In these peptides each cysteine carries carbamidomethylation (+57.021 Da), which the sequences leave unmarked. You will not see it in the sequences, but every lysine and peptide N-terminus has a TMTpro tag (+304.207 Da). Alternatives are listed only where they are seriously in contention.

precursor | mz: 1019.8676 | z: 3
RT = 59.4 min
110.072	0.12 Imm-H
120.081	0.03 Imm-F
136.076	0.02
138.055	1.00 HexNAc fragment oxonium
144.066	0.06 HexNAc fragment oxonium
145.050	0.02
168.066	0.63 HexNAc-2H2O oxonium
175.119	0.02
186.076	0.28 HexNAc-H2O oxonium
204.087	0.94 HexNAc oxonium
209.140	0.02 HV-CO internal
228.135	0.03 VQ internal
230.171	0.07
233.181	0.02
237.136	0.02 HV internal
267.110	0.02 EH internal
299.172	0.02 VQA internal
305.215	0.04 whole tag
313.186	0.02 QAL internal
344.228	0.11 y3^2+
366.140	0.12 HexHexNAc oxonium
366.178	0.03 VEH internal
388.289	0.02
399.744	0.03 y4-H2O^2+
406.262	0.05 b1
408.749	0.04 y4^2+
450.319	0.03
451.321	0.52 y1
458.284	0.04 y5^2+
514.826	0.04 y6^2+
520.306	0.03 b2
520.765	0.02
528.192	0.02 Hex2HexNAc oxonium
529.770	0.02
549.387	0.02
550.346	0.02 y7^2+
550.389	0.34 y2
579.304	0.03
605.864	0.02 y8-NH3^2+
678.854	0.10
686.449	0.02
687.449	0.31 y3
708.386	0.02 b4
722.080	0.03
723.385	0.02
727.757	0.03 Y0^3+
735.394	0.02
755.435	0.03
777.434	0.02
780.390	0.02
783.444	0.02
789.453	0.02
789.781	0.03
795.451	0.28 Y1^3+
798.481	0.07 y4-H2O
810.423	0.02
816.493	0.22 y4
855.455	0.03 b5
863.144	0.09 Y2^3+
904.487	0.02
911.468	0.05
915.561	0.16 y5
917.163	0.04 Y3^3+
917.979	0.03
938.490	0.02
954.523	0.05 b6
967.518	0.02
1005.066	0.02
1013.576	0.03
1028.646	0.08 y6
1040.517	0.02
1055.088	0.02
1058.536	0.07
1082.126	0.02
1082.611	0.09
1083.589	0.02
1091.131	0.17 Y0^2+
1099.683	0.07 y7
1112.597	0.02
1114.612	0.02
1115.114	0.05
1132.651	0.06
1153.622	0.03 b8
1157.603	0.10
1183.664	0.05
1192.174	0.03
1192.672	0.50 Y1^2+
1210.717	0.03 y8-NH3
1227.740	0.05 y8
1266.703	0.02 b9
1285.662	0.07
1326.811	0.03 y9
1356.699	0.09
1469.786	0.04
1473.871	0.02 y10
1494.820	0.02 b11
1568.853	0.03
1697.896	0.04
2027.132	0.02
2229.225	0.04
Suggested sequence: TNSTFVQALVEHVK, glycosylated (about 876 Da of glycan, composition uncertain)
Confidence in the match: 90%
Measured neutral mass: 3056.581 Da

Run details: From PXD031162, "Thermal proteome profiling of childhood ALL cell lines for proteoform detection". Biological source: Homo sapiens. Sample conditions: material: cells; health: childhood B cell precursor acute lymphoblastic leukemia; extract: soluble protein after heat treatment; fraction: 55. Cleavage enzyme: trypsin. Acquired on Q Exactive HF with HCD.